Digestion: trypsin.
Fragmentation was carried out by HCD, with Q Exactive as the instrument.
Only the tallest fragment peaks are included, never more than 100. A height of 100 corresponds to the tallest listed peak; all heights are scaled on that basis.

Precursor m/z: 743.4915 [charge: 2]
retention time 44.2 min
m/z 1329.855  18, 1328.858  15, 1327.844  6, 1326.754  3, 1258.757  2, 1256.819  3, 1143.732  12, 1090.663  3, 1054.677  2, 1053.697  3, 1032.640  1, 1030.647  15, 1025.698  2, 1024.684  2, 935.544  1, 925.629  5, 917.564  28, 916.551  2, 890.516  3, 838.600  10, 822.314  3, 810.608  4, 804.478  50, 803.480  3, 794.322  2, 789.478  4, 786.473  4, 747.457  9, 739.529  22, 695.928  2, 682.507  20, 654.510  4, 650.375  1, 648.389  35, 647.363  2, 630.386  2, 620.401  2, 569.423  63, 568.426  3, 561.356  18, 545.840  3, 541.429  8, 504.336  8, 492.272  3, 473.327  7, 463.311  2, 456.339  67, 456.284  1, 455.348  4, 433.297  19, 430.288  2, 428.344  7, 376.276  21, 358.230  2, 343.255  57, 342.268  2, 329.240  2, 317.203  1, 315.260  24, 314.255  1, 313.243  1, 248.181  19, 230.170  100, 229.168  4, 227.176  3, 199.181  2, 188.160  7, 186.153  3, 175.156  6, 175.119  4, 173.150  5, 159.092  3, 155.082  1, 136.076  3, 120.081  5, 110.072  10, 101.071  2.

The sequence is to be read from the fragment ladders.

Precursor: m/z 743.4915; charge: 2+; neutral mass: 1484.968 Da.

Reading from the C-terminal end, the y series starts at water plus a proton (19.018):
y1 376.276: +357.258 = K(+229.16)
y2 433.297: +57.021 = G
y3 504.336: +71.039 = A
y4 561.356: +57.020 = G
y5 648.389: +87.033 = S
y6 747.457: +99.068 = V
y7 804.478: +57.021 = G
y8 917.564: +113.086 = L/I
y9 1030.647: +113.083 = L/I
y10 1143.732: +113.085 = L/I
Subtract the last y ion from the whole peptide (MH+): 342.24 = L/I with the terminal +229.16

b-ion series, N-terminus onward, starting at 1.007 (a proton):
b1 343.255: +342.248 = L/I with the terminal +229.16
b2 456.339: +113.084 = L/I
b3 569.423: +113.084 = L/I
b4 682.507: +113.084 = L/I
b5 739.529: +57.022 = G
b6 838.600: +99.071 = V
b7 925.629: +87.029 = S
b 1053.697: +128.068 = maybe Q, or A + G; order not shown
Gap from the last b ion to MH+ - H2O: 414.27 = maybe G + K(+229.16); order not shown

matched_peptide = [TMT6plex]-LLLIGVSGAGK[TMT6plex]; calculated_mass = 1484.970 Da. The mass differences alone cannot distinguish L from I.

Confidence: 99%
Marked peaks: 376.28 [y1], 433.30 [y2], 504.34 [y3], 561.36 [y4], 648.39 [y5], 747.46 [y6], 804.48 [y7], 917.56 [y8], 1030.65 [y9], 1143.73 [y10], 343.26 [b1], 456.34 [b2], 569.42 [b3], 682.51 [b4], 739.53 [b5], 838.60 [b6], 925.63 [b7], 1053.70 [b9], 786.47 [y7-H2O], 315.26 [a1], 428.34 [a2], 541.43 [a3], 654.51 [a4], 810.61 [a6], 1025.70 [a9], 199.18 [internal-LL-CO], 227.18 [internal-LL], 230.17 [whole tag]